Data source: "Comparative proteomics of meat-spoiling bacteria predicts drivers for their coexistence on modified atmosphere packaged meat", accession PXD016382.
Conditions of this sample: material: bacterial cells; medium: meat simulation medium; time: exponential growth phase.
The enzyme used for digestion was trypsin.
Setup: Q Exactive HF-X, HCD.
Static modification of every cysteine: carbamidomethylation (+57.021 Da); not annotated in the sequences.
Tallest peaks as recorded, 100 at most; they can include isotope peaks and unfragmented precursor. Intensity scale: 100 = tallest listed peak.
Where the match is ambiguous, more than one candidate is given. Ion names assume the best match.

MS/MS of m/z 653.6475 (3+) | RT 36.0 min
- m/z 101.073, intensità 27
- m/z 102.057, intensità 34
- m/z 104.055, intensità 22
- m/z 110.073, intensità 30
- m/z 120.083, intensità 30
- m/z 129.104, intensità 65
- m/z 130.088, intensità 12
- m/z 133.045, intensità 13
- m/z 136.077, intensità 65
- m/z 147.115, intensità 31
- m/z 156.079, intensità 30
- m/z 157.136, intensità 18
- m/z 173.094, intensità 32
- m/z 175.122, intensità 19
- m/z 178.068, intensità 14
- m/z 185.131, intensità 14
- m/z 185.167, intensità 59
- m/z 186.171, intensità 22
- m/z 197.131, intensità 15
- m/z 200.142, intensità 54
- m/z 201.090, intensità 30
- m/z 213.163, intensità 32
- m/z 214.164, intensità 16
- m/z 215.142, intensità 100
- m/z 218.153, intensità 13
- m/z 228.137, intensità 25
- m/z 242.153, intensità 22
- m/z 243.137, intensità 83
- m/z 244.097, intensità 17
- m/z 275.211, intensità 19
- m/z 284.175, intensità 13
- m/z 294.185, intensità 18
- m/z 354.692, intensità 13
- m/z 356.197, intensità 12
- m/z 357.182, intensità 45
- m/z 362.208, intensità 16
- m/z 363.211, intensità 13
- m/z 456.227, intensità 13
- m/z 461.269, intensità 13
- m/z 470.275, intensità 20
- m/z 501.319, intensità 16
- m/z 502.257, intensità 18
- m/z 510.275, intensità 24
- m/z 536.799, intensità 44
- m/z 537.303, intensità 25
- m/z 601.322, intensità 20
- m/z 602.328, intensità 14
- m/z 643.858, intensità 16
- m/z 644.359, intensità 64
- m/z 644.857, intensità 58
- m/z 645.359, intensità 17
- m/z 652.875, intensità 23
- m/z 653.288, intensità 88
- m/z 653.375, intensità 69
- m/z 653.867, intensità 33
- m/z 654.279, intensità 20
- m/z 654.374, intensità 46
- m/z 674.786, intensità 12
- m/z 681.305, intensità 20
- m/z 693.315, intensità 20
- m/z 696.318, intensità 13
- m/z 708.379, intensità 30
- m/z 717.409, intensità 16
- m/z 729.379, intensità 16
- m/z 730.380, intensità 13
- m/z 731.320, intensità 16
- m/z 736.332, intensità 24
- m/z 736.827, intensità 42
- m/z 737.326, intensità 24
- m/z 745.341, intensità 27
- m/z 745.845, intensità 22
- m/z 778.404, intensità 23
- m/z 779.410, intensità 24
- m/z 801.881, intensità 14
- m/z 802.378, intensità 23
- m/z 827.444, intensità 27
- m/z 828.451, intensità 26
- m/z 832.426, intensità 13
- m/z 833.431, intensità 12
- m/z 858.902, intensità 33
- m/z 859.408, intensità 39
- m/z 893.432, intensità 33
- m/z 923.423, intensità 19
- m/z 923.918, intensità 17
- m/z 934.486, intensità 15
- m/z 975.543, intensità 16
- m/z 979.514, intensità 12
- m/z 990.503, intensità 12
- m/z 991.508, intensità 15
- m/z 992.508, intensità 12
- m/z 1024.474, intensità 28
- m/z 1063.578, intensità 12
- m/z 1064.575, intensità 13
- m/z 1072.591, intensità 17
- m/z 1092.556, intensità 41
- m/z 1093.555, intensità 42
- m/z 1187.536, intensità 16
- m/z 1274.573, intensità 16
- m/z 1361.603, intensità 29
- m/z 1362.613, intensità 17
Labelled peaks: 147.115 [y1] | 275.211 [y2] | 778.404 [y7] | 893.432 [y8] | 1024.474 [y9] | 1187.536 [y10] | 1274.573 [y11] | 1361.603 [y12] | 681.305 [y12++] | 745.341 [y13++] | 801.881 [y14++] | 858.902 [y15++] | 923.423 [y16++] | 243.137 [b2] | 357.182 [b3] | 129.104 [y1-H2O] | 130.088 [y1-NH3] | 736.332 [y13-H2O++] | 736.827 [y13-NH3++] | 215.142 [a2] | 356.197 [internal NIQ] | 101.073 [imm. Q] | 102.057 [imm. E] | 104.055 [imm. M] | 136.077 [imm. Y] | 737.326 [y13-NH3++ 13C] | 745.845 [y13++ 13C] | 802.378 [y14++ 13C] | 859.408 [y15++ 13C] | 923.918 [y16++ 13C] | 1362.613 [y12 13C]
Peptide call: IENIQSSYMDSSEAEKK (almost certain)
Modifications: none | Formula: C81H131N21O33S | Theoretical neutral mass: 1957.8939 Da | Precursor mass error: +13.7 ppm | Species: Carnobacterium divergens | Precursor neutral mass: 1957.921 Da